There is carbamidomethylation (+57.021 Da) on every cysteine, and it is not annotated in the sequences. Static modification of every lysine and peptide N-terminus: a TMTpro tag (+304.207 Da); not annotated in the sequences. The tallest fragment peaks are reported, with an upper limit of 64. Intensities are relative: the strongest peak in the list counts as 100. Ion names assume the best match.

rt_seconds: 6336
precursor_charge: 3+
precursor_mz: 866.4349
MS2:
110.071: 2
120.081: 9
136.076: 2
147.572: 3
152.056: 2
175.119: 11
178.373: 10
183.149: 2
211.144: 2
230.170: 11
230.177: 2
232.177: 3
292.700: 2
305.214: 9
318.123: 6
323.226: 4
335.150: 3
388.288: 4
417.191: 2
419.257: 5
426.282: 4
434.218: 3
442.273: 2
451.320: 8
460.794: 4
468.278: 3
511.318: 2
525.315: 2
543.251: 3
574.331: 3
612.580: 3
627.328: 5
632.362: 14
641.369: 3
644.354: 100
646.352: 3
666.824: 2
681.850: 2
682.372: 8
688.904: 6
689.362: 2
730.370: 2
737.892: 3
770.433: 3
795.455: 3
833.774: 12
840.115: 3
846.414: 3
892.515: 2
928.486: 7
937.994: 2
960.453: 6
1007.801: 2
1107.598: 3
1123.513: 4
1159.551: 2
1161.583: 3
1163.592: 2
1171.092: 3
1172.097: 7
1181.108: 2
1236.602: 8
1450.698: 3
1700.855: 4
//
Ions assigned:
ion	m/z
imm Y	136.08
y1+	175.12
internal PL-CO	183.15
internal PL	211.14
cleaved tag	305.21
y2-NH3+	318.12
y2+	335.15
y3-NH3+	417.19
b1+	419.26
b2++	426.28
y3+	434.22
b3-H3PO4++	460.79
b4-H3PO4++	525.32
y5-NH3+	627.33
b6-H3PO4++	632.36
y5+	644.35
b7-H3PO4++	688.90
b7++	737.89
b8-H3PO4++	770.43
precursor-H3PO4+++	833.77
y7+	846.41
b11-H3PO4++	928.49
y8+	960.45
y9+	1123.51
y10+	1236.60
y12+	1450.70
Possible sequences: {"NKS(+79.97)EVDLYNSDPLVCR": 0.99}
Theoretical neutral mass: 2596.2853 Da
Share of listed intensity explained: 62%
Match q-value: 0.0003
Taxon: Mus musculus
Neutral mass: 2596.283 Da

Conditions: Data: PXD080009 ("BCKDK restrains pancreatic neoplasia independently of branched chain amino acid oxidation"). Taxon: Mus musculus. Sample conditions: material: pancreas tissue; extract: phosphopeptide enrichment (Fe-NTA). Cleavage enzyme: trypsin. Instrument: Orbitrap Fusion Lumos, HCD.